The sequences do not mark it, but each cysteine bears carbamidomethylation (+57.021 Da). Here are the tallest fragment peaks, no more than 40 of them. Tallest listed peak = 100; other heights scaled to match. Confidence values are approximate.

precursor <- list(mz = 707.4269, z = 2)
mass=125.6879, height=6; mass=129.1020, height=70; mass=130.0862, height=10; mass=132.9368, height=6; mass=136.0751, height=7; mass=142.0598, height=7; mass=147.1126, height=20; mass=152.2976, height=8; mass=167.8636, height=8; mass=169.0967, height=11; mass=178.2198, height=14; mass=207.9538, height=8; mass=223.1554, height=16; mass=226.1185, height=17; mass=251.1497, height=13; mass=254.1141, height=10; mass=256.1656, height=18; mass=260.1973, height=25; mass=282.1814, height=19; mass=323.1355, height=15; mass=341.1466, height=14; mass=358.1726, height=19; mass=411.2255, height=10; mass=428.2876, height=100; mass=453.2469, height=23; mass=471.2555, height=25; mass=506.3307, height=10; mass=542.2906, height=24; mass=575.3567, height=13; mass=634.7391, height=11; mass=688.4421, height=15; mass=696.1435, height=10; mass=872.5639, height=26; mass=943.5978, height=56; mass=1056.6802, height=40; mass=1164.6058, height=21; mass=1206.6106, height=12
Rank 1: NDKLAALLFPALK
Match probability: 0.99
Modifications: none | Molecular formula: C67H112N16O17 | Theoretical neutral mass: 1412.8391 Da | Precursor mass error: +0.1 ppm | Protein match: Uncharacterized protein (Fjoh_3420, A5FEC9) | Position in protein: 216-228 | Measured neutral mass: 1412.839 Da | Order not shown by the fragments: N1-K3, A6-L7, P10-A11
Fragment annotation:
147.1126,y1
260.1973,y2
428.2876,y4
575.3567,y5
688.4421,y6
872.5639,y8
943.5978,y9
1056.6802,y10
358.1726,b3
471.2555,b4
542.2906,b5
129.1020,y1-H2O
130.0862,y1-NH3
341.1466,b3-NH3
453.2469,b4-H2O
169.0967,internal-PA
256.1656,internal-LAA
282.1814,internal-PAL

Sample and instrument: Origin (species): Flavobacterium johnsoniae UW101. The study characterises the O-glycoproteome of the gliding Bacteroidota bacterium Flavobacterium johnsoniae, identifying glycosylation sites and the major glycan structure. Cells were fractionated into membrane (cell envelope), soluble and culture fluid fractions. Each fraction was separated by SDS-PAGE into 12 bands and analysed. Recorded for this sample: strain: UW101; extract: SDS-PAGE gel bands, trypsin digest. Protease used: trypsin. MS used: Orbitrap Fusion Lumos.